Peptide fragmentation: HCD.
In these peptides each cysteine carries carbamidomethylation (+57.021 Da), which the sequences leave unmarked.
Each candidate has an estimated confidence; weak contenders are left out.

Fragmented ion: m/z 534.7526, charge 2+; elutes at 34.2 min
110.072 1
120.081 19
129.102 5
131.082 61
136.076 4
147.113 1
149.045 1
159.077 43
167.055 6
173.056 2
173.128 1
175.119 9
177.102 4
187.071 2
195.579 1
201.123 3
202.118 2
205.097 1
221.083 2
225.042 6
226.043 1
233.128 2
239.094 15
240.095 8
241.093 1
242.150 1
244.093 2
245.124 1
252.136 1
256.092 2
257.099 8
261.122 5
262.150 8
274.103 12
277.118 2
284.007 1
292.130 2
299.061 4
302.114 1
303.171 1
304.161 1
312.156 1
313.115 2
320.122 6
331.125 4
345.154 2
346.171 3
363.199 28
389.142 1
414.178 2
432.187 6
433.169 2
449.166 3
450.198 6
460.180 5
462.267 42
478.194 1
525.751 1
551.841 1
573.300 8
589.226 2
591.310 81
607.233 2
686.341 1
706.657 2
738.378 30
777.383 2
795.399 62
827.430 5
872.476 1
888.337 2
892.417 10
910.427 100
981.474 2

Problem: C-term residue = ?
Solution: Arginine, R.

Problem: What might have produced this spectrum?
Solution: SADGFEVTSR
Confidence in the match: 99%

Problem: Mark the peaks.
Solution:
- 175.119: y1+
- 262.150: y2+
- 363.199: y3+
- 462.267: y4+
- 591.310: y5+
- 738.378: y6+
- 795.399: y7+
- 910.427: y8+
- 159.077: b2+
- 274.103: b3+
- 331.125: b4+
- 478.194: b5+
- 607.233: b6+
- 245.124: y2-NH3+
- 346.171: y3-NH3+
- 573.300: y5-H2O+
- 777.383: y7-H2O+
- 892.417: y8-H2O+
- 256.092: b3-H2O+
- 313.115: b4-H2O+
- 460.180: b5-H2O+
- 589.226: b6-H2O+
- 131.082: a2+
- 450.198: a5+
- 525.751: precursor-H2O++
- 173.056: int(DG)
- 173.128: int(VT-CO)
- 177.102: int(GF-CO)
- 187.071: int(AD)
- 201.123: int(VT)
- 205.097: int(GF)
- 244.093: int(ADG)
- 277.118: int(FE)
- 320.122: int(DGF)
- 449.166: int(DGFE)
- 120.081: F immonium

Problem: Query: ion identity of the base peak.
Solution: m/z 910.427 is labelled y8+, which refers to the last 8 residues (DGFEVTSR), charge 1+.

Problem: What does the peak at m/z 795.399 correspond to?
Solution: The ion y7+ gives the peak at m/z 795.399; it corresponds to the last 7 residues (GFEVTSR), charge 1+.